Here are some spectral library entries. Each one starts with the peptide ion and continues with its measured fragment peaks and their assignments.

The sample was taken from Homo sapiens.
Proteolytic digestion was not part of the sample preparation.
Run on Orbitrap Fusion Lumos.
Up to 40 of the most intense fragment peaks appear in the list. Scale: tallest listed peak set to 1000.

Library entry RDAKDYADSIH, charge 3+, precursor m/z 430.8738
100.776/25
103.626/20
104.070/24
108.047/26
110.071/322 <Imm-H>
110.283/24
115.724/31
120.445/29
122.081/43
129.102/259
132.186/36
136.076/342 <Imm-Y>
143.117/162
156.070/44
156.077/1000 <y1>
200.138/51 <internal AK>
208.952/38
217.066/34
222.817/42
240.088/38
245.931/46
251.101/89
272.135/234 <b2>
284.645/203 <b5-H2O++>
293.650/210 <b5++>
328.046/55
343.171/178 <b3>
356.192/71 <y3>
360.198/174
361.025/69
361.185/354
375.181/60 <b6++>
396.704/101
471.219/94 <y4>
471.267/168 <b4>
542.256/296 <y5>
586.292/441 <b5>
613.935/64
765.998/62
1290.604/405 <precursor>
Match confidence: near certain, 99%

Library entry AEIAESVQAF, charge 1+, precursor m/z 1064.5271
159.113/101
166.086/148 <y1>
173.092/106 <a2>
185.128/175
187.107/99
200.103/139
201.087/819 <b2>
228.134/173
240.134/121
270.108/329 <internal AES-H2O>
272.124/143
288.118/205 <internal AES>
296.159/132
298.139/127
314.170/1000 <b3>
341.181/142
342.165/81
347.170/234 <y3-H2O>
365.181/111 <y3>
368.217/87
369.176/703
383.191/267
385.207/400 <b4>
401.166/178
401.202/91 <internal IAES>
425.202/95
440.213/109
443.212/86 <internal EIAE>
454.228/161
470.190/81
482.260/361
488.198/96
497.235/113
498.217/79
514.251/128 <b5>
553.297/189
561.265/82
583.270/241 <b6-H2O>
601.281/119 <b6>
682.337/90 <b7-H2O>
Match confidence: near certain, 99%

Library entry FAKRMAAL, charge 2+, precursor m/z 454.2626
120.081/159 <Imm-F>
129.102/25
132.102/50 <y1>
191.117/87 <a2>
203.139/36 <y2>
219.112/42 <b2>
487.280/20 <internal AKRM>
503.307/19 <b4>
558.317/91
558.350/10
561.318/52 <y5>
601.363/12
629.354/67
629.386/25
634.348/18 <b5>
672.388/13 <y6-NH3>
677.389/68 <a6>
689.411/284 <y6>
700.423/26
705.385/131 <b6>
742.437/10
748.427/181 <a7>
760.449/308 <y7>
776.422/258 <b7>
794.432/143
861.509/71
889.493/23
907.515/1000 <precursor>
Match confidence: near certain, 99%

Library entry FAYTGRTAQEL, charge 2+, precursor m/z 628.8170
120.081/326 <Imm-F>
132.102/57 <y1>
136.076/284 <Imm-Y>
191.118/284 <a2>
197.128/28
219.113/229 <b2>
237.123/30 <internal YT-CO>
243.133/151 <y2-H2O>
265.117/42 <internal YT>
319.111/29
337.154/28
382.175/25 <b3>
643.315/41
650.325/27
696.346/24 <b6>
717.384/22 <y6>
743.345/23
744.364/73
774.408/340 <y7>
778.383/112
797.393/24 <b7>
840.426/42
849.420/21
857.447/23 <y8-H2O>
858.431/39 <y8-NH3>
868.430/114 <b8>
875.456/666 <y8>
879.431/25
889.418/36
907.427/207
950.458/29
968.488/58 <a9>
978.461/92
996.487/267 <b9>
1020.510/86 <y9-H2O>
1021.497/96 <y9-NH3>
1038.519/1000 <y9>
1092.533/24 <y10-NH3>
1109.555/266 <y10>
1125.534/107 <b10>
Match confidence: near certain, 99%

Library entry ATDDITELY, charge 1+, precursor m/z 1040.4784
145.097/106 <a2>
173.092/309 <b2>
197.128/97
201.123/112
215.139/114
229.118/92
231.061/83
231.097/451
241.154/95
270.108/139
284.124/89
288.118/127 <b3>
295.165/159 <y2>
312.155/113 <internal DIT-H2O>
326.170/123 <internal ITE-H2O>
330.165/96 <internal DIT>
332.108/581 <internal TDD>
344.145/121 <internal DDI>
344.181/237 <internal ITE>
385.135/218 <b4-H2O>
403.145/1000 <b4>
417.197/92
427.182/190
445.192/193 <internal TDDI>
470.224/171
471.208/197
486.182/146
488.234/303 <a5>
498.219/165 <b5-H2O>
516.229/196 <b5>
528.229/103
556.224/99
597.214/98
599.266/164 <b6-H2O>
615.224/162
617.277/118 <b6>
633.235/83
710.298/106
728.308/190 <b7-H2O>
746.320/114 <b7>
Match confidence: near certain, 99%